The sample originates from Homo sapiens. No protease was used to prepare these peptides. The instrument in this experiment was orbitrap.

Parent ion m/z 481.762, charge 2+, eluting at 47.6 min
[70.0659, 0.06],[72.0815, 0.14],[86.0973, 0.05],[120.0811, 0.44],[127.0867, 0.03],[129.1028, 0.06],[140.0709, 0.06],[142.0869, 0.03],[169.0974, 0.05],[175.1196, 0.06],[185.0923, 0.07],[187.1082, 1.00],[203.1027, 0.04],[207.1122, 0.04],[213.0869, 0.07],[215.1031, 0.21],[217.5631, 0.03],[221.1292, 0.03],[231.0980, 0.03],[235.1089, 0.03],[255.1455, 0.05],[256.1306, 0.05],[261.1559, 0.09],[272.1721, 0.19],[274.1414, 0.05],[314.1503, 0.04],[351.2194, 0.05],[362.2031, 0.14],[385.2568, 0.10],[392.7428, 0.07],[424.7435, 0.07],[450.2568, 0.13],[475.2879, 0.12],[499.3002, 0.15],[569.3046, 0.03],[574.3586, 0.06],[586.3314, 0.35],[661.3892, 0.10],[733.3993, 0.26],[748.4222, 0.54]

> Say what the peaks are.
m/z 72.0815: immonium V
m/z 86.0973: immonium L/I
m/z 129.1028: y1-H2O
m/z 187.1082: a2
m/z 215.1031: b2
m/z 261.1559: y2
m/z 274.1414: a3
m/z 362.2031: y3
m/z 475.2879: y4
m/z 574.3586: y5
m/z 661.3892: y6
m/z 748.4222: y7

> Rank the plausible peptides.
DVSSVLTNK
Probability correct: 99%
Also possible: none found

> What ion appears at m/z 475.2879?
At m/z 475.2879 the ion is y4, which denotes the last 4 residues (LTNK), charge 1+.

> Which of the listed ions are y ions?
y2, y3, y4, y5, y6 and y7.

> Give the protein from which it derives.
Phosphatidylinositol N-acetylglucosaminyltransferase subunit A (PIGA, P37287), residues 161 to 169.

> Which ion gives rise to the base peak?
The signal at m/z 187.1082 is annotated a2: the first 2 residues (DV), charge 1+, minus CO.